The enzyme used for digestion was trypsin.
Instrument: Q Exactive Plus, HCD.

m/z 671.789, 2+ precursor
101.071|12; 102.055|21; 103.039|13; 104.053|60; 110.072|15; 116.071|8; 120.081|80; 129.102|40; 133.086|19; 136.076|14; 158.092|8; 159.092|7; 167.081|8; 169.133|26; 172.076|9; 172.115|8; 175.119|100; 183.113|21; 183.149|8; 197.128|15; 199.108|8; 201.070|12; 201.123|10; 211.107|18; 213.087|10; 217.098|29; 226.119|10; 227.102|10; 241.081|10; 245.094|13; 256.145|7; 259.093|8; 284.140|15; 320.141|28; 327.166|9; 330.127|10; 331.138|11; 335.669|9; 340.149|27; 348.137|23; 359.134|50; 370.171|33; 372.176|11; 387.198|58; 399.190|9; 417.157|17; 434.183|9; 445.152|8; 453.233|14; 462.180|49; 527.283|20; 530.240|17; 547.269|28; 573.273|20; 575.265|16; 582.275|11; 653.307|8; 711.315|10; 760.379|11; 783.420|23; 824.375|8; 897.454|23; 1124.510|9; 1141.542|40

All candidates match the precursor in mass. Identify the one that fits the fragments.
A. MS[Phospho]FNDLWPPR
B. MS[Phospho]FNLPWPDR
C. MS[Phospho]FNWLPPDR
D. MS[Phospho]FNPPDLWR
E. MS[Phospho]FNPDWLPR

Answer: B
Matched b and y ions per candidate: 3 for A, 6 for B, 4 for C, 3 for D and 3 for E.

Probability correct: 0.99
Peaks accounted for:
- 175.119: y1
- 387.198: y3
- 573.273: y4
- 335.669: y5²⁺
- 783.420: y6
- 897.454: y7
- 158.092: y1-NH3
- 370.171: y3-NH3
- 653.307: y5-NH3
- 201.070: b2-H3PO4
- 348.137: b3-H3PO4
- 462.180: b4-H3PO4
- 575.265: b5-H3PO4
- 213.087: internal PD
- 256.145: internal PW-CO
- 284.140: internal PW
- 104.053: M immonium
- 120.081: F immonium
- 159.092: W immonium